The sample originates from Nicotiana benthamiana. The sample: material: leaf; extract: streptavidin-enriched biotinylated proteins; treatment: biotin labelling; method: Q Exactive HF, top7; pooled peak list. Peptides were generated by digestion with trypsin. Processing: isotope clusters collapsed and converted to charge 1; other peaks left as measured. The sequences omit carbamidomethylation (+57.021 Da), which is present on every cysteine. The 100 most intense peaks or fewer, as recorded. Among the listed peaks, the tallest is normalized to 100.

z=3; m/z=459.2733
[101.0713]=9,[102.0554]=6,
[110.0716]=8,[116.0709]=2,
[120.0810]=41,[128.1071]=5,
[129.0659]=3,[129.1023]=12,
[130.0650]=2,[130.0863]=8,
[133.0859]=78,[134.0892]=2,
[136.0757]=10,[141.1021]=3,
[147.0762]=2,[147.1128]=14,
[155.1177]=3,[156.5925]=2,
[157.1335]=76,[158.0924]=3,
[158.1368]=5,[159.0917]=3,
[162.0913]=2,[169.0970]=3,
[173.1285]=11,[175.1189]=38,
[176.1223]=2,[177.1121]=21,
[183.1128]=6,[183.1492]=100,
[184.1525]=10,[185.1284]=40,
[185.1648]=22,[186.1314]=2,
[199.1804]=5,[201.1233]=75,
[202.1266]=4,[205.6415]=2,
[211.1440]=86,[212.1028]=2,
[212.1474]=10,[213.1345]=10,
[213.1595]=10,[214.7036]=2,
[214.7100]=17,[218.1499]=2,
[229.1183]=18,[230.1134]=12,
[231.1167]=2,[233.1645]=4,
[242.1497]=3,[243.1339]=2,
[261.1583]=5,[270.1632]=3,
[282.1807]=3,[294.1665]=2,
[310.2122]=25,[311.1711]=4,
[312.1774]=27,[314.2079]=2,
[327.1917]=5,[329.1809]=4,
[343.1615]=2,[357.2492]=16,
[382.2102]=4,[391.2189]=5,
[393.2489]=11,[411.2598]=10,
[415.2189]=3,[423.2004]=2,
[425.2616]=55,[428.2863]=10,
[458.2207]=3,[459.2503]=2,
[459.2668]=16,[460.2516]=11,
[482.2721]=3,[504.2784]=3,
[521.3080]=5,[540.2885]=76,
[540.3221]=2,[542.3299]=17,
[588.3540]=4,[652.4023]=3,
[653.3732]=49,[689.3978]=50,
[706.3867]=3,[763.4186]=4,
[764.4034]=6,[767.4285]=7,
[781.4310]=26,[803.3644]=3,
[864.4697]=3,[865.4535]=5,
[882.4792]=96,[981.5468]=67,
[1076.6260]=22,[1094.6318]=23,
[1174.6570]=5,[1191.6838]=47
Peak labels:
- y1, 175.1189
- y2, 312.1774
- y2++, 156.5925
- y3, 425.2616
- y3++, 213.1345
- y4, 540.2885
- y5, 653.3732
- y5++, 327.1917
- y6, 781.4310
- y6++, 391.2189
- y7, 882.4792
- y8, 981.5468
- y9, 1094.6318
- y10, 1191.6838
- b2, 185.1284
- b3, 282.1807
- y1-NH3, 158.0924
- y2-H2O, 294.1665
- y6-H2O, 763.4186
- y6-NH3, 764.4034
- y6-H2O++, 382.2102
- y7-H2O, 864.4697
- y7-NH3, 865.4535
- y8-H2O++, 482.2721
- y9-H2O, 1076.6260
- y10-NH3, 1174.6570
- a2, 157.1335
- int. AP-CO, 141.1021
- int. AP, 169.0970
- int. VT-CO, 173.1285
- int. VT-H2O, 183.1128
- int. PL-CO, 183.1492
- int. LV-CO, 185.1648
- int. VT, 201.1233
- int. PL, 211.1440
- int. TQ-H2O, 212.1028
- int. LV, 213.1595
- int. LD, 229.1183
- int. TQ, 230.1134
- int. QL, 242.1497
- int. PLV, 310.2122
- int. VTQ-H2O, 311.1711
- int. LVT, 314.2079
- int. VTQ, 329.1809
- int. PLVT, 411.2598
- int. TQLD, 458.2207
- int. PLVTQL, 652.4023
- imm(Q), 101.0713
- imm(H), 110.0716
- a2 13C, 158.1368
- y1 13C, 176.1223
- int. PL-CO 13C, 184.1525
- b2 13C, 186.1314
- int. VT 13C, 202.1266
- int. PL 13C, 212.1474
- int. TQ 13C, 231.1167
Candidate sequences: {"LAPLVTQLDLHR": "99%"}
PTMs: none; Calculated monoisotopic mass: 1374.7983 Da; Bonds covered: 10 of 11